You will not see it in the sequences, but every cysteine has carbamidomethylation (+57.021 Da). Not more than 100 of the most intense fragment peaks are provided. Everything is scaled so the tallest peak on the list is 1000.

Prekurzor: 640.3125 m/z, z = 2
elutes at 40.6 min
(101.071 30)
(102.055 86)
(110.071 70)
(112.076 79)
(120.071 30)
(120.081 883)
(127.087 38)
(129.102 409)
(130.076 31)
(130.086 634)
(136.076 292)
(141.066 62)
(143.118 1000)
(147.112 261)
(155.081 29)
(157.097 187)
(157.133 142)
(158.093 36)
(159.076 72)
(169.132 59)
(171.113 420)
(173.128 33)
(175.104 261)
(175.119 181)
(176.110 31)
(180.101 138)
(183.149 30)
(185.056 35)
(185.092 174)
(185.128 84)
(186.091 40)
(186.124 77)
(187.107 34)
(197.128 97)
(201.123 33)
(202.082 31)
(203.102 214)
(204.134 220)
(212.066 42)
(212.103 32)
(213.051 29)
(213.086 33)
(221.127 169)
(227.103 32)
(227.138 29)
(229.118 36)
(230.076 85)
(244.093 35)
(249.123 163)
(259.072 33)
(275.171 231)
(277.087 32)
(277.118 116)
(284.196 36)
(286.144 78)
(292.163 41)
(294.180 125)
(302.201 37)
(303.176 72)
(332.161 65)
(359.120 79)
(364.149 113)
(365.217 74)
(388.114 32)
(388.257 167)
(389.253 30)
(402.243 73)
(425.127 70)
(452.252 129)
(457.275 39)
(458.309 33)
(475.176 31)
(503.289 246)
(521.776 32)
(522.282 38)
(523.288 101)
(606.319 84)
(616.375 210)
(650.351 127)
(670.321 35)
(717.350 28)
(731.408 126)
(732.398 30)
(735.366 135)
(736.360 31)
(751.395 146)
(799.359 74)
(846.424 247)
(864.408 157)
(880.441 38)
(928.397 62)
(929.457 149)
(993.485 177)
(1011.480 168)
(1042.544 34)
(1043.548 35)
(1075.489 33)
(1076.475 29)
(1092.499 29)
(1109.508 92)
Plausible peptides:
1) AVDNETFDLAGK [very strong, 99%]
Calculated monoisotopic mass: 1278.6092 Da; Backbone bonds with an ion: 10 of 11; From protein: Uncharacterized protein (PHATRDRAFT_45609, B7FY95); Residues: 15-26; Protein's organism: Phaeodactylum tricornutum; Observed mass: 1278.610 Da
Peak identities: 102.055 immonium E; 120.081 immonium F; 129.102 y1-H2O; 130.086 y1-NH3; 143.118 a2; 147.112 y1; 171.113 b2; 186.124 y2-H2O; 187.107 y2-NH3; 204.134 y2; 275.171 y3; 286.144 b3; 359.120 DNE internal; 364.149 TFD internal; 388.257 y4; 503.289 y5; 650.351 y6; 751.395 y7; 880.441 y8; 1076.475 b10; 1092.499 y10-NH3; 1109.508 y10
Probably co-isolated: VALM(ox)DDLTVQR [z=2] - 175.119 y1; 284.196 b3; 303.176 y2; 402.243 y3; 616.375 y5; 731.408 y6

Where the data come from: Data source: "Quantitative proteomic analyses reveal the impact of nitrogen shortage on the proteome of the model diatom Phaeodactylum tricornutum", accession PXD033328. Sample from Phaeodactylum tricornutum. The sample: strain: Pt1 CCMP2561; material: cells; time: 7 days. The protease here was trypsin. Instrument used: Q Exactive HF. Fragmentation used: HCD.